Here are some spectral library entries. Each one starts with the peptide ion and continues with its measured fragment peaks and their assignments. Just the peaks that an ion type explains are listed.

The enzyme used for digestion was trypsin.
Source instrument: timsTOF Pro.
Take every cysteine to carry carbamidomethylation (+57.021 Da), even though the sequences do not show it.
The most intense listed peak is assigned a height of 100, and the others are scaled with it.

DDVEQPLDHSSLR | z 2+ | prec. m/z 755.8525
330.124	24	b3
459.164	13	b4
462.745	9	y8²⁺
582.282	6	y10-H2O²⁺
582.297	16	y5-NH3
587.224	14	b5
599.311	34	y5
640.828	15	y11²⁺
689.830	7	y12-NH3²⁺
697.323	14	y6-NH3
714.341	9	y6
746.843	12	prec-H2O²⁺
747.330	15	prec-NH3²⁺
827.429	11	y7
924.476	100	y8
1052.545	14	y9
1164.542	7	y10-NH3
How sure: 99%